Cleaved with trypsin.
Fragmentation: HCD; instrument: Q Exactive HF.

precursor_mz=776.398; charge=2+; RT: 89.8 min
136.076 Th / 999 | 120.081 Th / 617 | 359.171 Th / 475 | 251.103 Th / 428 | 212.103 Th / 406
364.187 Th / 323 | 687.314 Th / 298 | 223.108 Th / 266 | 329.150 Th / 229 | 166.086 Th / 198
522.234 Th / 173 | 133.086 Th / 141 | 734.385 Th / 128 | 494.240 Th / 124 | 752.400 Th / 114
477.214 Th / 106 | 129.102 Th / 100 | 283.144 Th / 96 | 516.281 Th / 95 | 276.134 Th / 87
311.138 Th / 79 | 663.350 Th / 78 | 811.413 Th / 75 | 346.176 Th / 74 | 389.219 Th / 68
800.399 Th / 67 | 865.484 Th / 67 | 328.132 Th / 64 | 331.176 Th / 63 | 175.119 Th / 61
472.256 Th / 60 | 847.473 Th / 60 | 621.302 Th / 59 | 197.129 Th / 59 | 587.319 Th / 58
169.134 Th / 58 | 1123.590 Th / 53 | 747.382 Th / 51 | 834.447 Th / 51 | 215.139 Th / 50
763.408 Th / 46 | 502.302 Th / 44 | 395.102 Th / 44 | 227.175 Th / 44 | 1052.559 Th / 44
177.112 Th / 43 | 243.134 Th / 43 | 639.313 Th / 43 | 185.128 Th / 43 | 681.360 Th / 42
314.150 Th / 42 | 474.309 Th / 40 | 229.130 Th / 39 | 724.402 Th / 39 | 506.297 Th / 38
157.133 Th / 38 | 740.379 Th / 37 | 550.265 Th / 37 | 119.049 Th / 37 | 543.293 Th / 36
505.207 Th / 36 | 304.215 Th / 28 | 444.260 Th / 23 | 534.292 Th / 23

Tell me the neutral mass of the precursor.
1550.781 Da, where the mass equals 2 times (m/z − 1.00728).

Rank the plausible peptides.
SYLLGFALPNFYF
Assignment confidence: 0.99

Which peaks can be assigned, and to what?
136.076 = Imm-Y, 120.081 = Imm-F, 359.171 = int. PNF, 251.103 = b2+, 212.103 = int. PN, 364.187 = b3+, 687.314 = y5+, 223.108 = a2+, 329.150 = y2+, 166.086 = y1+, 522.234 = int. PNFY, 734.385 = b7-H2O+, 752.400 = b7+, 516.281 = b5-H2O+, 276.134 = int. GFA, 311.138 = y2-H2O+, 663.350 = b6-H2O+, 346.176 = b3-H2O+, 389.219 = int. LGFA, 800.399 = y6+, 865.484 = b8+, 472.256 = int. LPNF, 847.473 = b8-H2O+, 227.175 = int. LL, 185.128 = int. AL, 681.360 = b6+, 724.402 = a7+, 506.297 = a5+, 157.133 = int. AL-CO, 534.292 = b5+

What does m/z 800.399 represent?
m/z 800.399: y6+, the last 6 residues (LPNFYF), charge 1+.